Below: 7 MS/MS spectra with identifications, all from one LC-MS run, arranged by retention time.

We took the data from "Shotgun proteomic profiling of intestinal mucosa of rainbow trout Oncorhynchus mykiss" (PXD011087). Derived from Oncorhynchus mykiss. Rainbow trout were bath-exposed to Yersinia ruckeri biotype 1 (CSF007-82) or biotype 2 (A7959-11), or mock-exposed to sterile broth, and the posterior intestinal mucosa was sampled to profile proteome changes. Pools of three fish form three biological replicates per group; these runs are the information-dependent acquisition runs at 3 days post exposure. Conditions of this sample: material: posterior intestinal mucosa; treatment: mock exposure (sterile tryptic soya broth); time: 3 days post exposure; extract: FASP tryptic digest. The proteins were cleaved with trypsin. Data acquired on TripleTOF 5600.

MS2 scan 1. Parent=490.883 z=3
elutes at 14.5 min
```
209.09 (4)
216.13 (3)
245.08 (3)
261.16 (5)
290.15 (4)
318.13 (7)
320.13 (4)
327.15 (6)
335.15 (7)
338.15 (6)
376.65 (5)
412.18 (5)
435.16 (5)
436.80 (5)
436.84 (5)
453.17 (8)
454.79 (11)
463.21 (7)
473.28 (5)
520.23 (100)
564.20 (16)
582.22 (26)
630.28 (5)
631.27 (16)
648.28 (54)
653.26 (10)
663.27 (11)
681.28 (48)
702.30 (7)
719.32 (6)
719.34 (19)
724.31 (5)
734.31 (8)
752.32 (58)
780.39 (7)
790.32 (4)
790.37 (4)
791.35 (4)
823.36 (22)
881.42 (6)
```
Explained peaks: {"y4": 520.23, "b7": 752.32, "y5": 648.28, "b6": 681.28, "b5": 582.22, "b8": 823.36, "b5-H2O": 564.20, "y5-NH3": 631.27, "b6-H2O": 663.27, "b7-H2O": 734.31, "b4": 453.17, "y6-NH3": 702.30, "y3": 463.21, "y2": 335.15, "y6": 719.32, "b3": 338.15, "b8 2+": 412.18, "b4-H2O": 435.16, "y7": 790.37, "b3-H2O": 320.13, "internal-DE": 245.08}
Possible peptides:
#1 EAHDEVAAQGQC[+57.0215]R: 99%
Intensity explained: 78%; Bonds covered: 9 of 12; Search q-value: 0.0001

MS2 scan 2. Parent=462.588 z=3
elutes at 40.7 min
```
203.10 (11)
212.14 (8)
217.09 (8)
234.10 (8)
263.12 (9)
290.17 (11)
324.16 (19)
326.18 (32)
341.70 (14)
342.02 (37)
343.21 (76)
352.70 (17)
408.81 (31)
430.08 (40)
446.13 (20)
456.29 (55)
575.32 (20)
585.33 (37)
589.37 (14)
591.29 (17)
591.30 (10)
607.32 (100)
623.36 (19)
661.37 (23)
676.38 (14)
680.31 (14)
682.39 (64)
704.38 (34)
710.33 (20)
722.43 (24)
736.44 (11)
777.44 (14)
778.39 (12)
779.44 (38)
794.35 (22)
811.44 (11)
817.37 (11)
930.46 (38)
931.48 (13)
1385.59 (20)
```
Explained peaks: {"b6": 607.32, "y3": 343.21, "y6": 682.39, "y4": 456.29, "b9": 930.46, "y7": 779.44, "y5": 585.33, "b7": 704.38, "y3-NH3": 326.18, "internal-PPE": 324.16, "a7": 676.38, "y6 2+": 341.70}
Possible peptides:
#1 LEGHGLPPELPAR: 90%
Intensity explained: 52%; Bonds covered: 5 of 12; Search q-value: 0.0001

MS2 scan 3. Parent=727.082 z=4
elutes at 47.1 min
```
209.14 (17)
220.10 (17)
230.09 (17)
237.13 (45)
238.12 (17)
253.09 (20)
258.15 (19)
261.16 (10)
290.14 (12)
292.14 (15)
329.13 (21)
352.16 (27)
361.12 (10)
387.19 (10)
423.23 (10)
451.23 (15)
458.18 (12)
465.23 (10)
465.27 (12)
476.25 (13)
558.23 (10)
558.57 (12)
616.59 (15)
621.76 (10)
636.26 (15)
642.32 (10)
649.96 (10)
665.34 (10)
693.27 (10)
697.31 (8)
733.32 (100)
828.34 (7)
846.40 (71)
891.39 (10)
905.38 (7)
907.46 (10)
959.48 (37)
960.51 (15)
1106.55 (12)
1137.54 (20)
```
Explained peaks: {"y6": 733.32, "y7": 846.40, "b2": 237.13, "y8": 959.48, "b3": 352.16, "internal-PC[+57.0215]A": 329.13, "y2-H2O": 258.15, "a2": 209.14, "b4": 451.23, "internal-PGH": 292.14, "y5": 636.26, "y9": 1106.55, "internal-FI": 261.16, "internal-C[+57.0215]AE": 361.12, "y3-H2O": 387.19, "b15-H2O 2+": 891.39, "y17 3+": 697.31}
Possible peptides:
#1 VHDVLHDC[+57.0215]C[+57.0215]KDEPGHFILPC[+57.0215]AEEK: 90%
Intensity explained: 61%; Bonds covered: 9 of 23; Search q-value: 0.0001

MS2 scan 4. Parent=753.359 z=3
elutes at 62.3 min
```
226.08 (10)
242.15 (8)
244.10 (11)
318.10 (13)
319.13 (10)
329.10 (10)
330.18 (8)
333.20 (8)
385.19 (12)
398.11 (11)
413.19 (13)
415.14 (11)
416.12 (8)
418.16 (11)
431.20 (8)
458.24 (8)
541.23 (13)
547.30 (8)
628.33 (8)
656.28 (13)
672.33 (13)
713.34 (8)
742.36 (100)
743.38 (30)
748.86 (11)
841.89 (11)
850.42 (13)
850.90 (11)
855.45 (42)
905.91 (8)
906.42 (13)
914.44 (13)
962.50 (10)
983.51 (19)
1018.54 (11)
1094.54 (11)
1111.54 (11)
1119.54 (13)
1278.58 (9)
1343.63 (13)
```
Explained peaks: {"y8": 742.36, "y9": 855.45, "y10": 983.51, "y13 2+": 672.33, "y13": 1343.63, "b4-H2O": 413.19, "b6-H2O": 656.28, "y16 2+": 850.42, "y17 2+": 914.44, "y11": 1111.54, "y16-NH3 2+": 841.89, "y11-NH3": 1094.54, "internal-LQ": 242.15, "b4": 431.20}
Possible peptides:
#1 EGMLQDLQTMQQIGGGTHTGR: 90%
Intensity explained: 50%; Bonds covered: 7 of 20; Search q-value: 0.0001

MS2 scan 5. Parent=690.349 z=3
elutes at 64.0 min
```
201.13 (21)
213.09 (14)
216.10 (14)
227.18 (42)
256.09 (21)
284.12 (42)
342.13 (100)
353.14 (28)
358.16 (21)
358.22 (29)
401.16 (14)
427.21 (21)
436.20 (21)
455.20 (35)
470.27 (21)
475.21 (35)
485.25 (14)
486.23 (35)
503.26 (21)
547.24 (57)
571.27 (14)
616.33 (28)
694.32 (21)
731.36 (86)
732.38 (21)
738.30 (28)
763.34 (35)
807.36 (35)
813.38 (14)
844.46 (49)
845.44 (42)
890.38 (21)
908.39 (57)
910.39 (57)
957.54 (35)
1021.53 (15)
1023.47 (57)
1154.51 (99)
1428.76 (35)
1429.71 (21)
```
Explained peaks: {"y6": 731.36, "y7": 844.46, "y4-NH3": 486.23, "y8": 957.54, "y13": 1428.76, "y5": 616.33, "y4": 503.26, "y8-H2O 2+": 470.27}
Possible peptides:
#1 SVPDEIPADSTLLDLQNNK: 90%
Intensity explained: 22%; Bonds covered: 6 of 18; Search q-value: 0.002

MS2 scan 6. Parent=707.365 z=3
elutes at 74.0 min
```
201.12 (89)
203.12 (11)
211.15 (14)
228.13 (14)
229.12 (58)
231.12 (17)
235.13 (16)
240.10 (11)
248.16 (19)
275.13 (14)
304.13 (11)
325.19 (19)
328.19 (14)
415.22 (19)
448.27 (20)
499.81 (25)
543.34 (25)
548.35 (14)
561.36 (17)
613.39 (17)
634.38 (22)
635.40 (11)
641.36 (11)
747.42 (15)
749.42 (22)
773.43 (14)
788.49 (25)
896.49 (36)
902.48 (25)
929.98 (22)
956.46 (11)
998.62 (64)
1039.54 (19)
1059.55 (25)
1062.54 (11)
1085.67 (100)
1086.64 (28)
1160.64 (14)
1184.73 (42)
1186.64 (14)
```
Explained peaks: {"y7": 896.49, "y8": 1059.55, "y6": 749.42, "b2": 231.12, "y4": 548.35, "y5": 635.40, "a2": 203.12}
Possible peptides:
#1 VMALQTSQTTYFNSFLLR: 90%
Intensity explained: 14%; Bonds covered: 6 of 17; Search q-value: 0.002

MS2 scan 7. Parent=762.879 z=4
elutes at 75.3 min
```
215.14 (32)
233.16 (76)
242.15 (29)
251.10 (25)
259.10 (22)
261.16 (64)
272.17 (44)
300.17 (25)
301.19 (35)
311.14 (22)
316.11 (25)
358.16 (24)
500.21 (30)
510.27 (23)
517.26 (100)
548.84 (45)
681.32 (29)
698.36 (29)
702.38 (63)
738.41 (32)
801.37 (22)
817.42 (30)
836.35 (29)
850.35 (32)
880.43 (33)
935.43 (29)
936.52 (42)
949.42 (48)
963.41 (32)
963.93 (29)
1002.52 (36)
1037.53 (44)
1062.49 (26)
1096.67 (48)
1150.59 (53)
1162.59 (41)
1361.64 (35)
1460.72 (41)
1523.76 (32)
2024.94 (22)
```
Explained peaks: {"y5": 517.26, "y7": 702.38, "b8": 949.42, "y22-H2O 2+": 1162.59, "y15": 1460.72, "y11": 1002.52, "y14": 1361.64, "y17 2+": 880.43, "y14 2+": 681.32, "b9": 1062.49, "internal-DAE": 316.11, "a2": 251.10}
Possible peptides:
#1 YDAEVEELLVQWIVAQC[+57.0215]GSGVGKPESGK: 90%
Intensity explained: 34%; Bonds covered: 8 of 27; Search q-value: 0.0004